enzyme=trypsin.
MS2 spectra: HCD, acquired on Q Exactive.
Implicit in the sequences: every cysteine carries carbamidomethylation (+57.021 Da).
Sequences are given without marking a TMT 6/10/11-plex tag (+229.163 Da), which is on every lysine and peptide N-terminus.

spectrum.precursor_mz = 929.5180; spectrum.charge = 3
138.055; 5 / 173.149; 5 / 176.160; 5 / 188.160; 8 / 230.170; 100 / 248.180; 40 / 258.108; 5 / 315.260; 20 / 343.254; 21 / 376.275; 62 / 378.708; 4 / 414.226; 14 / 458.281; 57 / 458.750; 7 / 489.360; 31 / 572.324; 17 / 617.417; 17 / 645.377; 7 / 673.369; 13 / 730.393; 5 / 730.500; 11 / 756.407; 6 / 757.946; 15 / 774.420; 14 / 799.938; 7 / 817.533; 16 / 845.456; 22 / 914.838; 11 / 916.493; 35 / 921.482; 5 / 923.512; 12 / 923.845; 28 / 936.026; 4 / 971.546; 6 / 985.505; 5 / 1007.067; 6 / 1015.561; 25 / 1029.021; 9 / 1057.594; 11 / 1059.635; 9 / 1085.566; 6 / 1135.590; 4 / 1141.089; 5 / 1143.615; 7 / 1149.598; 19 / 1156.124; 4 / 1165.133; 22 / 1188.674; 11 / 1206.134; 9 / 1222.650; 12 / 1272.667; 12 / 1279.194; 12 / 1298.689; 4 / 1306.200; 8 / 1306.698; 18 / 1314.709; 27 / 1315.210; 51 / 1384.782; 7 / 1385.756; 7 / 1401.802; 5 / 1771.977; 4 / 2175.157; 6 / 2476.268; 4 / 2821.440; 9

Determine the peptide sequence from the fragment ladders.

The precursor has m/z 929.5180 and charge 3+, which gives a neutral mass of 2785.532 Da.

y series, C-terminal end first, starting from the mass of water plus a proton (19.018):
y1 376.275: +357.257 = K(+229.16)
y2 489.360: +113.085 = L/I
y3 617.417: +128.057 = Q
y4 730.500: +113.083 = L/I
y5 817.533: +87.033 = S
y7 1059.635: +242.102 = possibly N + Q
y8 1188.674: +129.039 = E
y10 1401.802: +213.128 = possibly G + R, or N + V
y(n) 1771.977: +370.175 = an unassigned stretch
Between the last y ion and the whole peptide (MH+): 1014.56 = an unassigned stretch

Beginning at a proton (1.007), read the b ions from the N-terminus:
b1 343.254: +342.247 = L/I with the terminal +229.16
b2 458.281: +115.027 = D
b3 572.324: +114.043 = N
b4 673.369: +101.045 = T
b5 774.420: +101.051 = T
b6 845.456: +71.036 = A
b7 916.493: +71.037 = A
b8 1015.561: +99.068 = V
b9 1143.615: +128.054 = Q
b10 1272.667: +129.052 = E
b11 1385.756: +113.089 = L/I

These singly charged ions give only part of the sequence: LDNTTAAVQEL[213.128]E[242.102]SLQLK. Any L could be I.

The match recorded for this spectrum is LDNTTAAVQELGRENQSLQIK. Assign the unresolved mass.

213.128: GR, 213.123 by calculation
242.102: NQ, 242.102 by calculation
Its calculated mass is 2785.534 Da, and the precursor gives 2785.532.

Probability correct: 99%
Fragment annotation: 376.275 is y_1+, 489.360 is y_2+, 617.417 is y_3+, 730.500 is y_4+, 817.533 is y_5+, 1059.635 is y_7+, 1188.674 is y_8+, 1401.802 is y_10+, 757.946 is y_11++, 1771.977 is y_13+, 936.026 is y_14++, 971.546 is y_15++, 1007.067 is y_16++, 1057.594 is y_17++, 1165.133 is y_19++, 1222.650 is y_20++, 343.254 is b_1+, 458.281 is b_2+, 572.324 is b_3+, 673.369 is b_4+, 774.420 is b_5+, 845.456 is b_6+, 916.493 is b_7+, 1015.561 is b_8+, 1143.615 is b_9+, 1272.667 is b_10+, 1385.756 is b_11+, 799.938 is b_13++, 921.482 is b_15++, 985.505 is b_16++, 1029.021 is b_17++, 1085.566 is b_18++, 1149.598 is b_19++, 1206.134 is b_20++, 1384.782 is y_10-NH3+, 1156.124 is y_19-H2O++, 756.407 is b_5-H2O+, 1141.089 is b_19-NH3++, 315.260 is a_1+, 645.377 is a_4+, 923.512 is parent-H2O+++, 923.845 is parent-NH3+++, 258.108 is int. QE, 230.170 is cleaved tag